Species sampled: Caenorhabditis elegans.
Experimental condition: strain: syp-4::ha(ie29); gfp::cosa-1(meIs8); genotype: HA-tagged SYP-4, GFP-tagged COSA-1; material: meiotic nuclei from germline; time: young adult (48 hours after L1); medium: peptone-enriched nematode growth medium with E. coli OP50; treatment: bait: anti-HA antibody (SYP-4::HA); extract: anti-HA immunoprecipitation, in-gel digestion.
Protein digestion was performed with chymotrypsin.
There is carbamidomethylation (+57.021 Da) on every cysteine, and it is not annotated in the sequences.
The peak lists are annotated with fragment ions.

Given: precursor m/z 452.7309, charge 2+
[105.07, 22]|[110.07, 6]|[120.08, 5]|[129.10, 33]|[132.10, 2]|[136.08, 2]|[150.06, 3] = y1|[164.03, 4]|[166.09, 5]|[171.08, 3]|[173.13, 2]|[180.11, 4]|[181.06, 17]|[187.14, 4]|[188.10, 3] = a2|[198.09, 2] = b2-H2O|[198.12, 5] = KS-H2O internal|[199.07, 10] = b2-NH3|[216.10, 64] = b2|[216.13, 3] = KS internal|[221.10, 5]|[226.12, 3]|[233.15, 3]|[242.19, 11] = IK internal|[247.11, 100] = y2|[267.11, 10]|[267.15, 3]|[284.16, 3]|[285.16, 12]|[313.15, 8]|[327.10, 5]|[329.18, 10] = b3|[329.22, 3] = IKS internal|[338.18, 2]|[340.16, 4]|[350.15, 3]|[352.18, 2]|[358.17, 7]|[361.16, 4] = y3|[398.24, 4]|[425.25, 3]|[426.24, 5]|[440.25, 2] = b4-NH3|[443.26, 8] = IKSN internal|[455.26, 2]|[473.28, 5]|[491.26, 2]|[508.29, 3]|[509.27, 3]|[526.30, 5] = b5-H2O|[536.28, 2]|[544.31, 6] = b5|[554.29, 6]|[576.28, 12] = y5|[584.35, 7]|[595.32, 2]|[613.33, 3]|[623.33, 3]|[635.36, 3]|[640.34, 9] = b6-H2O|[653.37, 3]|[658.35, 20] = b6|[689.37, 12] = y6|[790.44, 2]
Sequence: SQIKSNPM - confident
Calculated monoisotopic mass: 903.4484 Da
Precursor error: -1.3 ppm
Share of listed intensity explained: 55%
Bonds covered: 5 of 7
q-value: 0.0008
Organism: Caenorhabditis elegans
Termini: one end was not made by the enzyme